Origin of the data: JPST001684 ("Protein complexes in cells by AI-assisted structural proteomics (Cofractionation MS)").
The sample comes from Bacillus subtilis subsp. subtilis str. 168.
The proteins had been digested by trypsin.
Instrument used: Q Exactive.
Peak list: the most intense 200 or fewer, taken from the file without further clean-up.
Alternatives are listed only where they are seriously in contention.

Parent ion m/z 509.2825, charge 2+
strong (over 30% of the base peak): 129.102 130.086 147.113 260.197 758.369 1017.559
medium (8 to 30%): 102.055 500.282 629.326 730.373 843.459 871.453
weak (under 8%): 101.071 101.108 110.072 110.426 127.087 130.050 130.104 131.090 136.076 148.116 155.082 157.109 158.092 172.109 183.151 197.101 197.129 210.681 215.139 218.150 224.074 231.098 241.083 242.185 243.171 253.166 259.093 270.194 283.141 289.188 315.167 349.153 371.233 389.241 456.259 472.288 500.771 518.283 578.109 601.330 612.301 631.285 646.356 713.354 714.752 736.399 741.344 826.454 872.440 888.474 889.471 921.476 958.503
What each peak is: y1 = 147.113, y2 = 260.197, y3 = 389.241, y4 = 518.283, b2 = 270.194, b4 = 500.282, b5 = 629.326, b5^2 = 315.167, b6 = 758.369, b7 = 871.453, y1-H2O = 129.102, y1-NH3 = 130.086, y2-H2O = 242.185, y2-NH3 = 243.171, y3-H2O = 371.233, b2-NH3 = 253.166, b5-NH3 = 612.301, b6-NH3 = 741.344, a4 = 472.288, a5 = 601.330, a6 = 730.373, a7 = 843.459, parent-NH3^2 = 500.771, parent = 1017.559, internal-LT-H2O = 197.129, internal-LT = 215.139, internal-TE = 231.098, internal-EE-H2O = 241.083, internal-EE = 259.093, imm(K) = 101.108, imm(E) = 102.055, y1-H2O iso1 = 130.104, y1-NH3 iso1 = 131.090, y1 iso1 = 148.116
Interpretation: RLTEEEIK (confidence 99%)
Modified residues: none
Matched intensity: 90%
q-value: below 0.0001
Protein match: Uncharacterized oxidoreductase YqkF (yqkF, P54569)
Residues: 283-290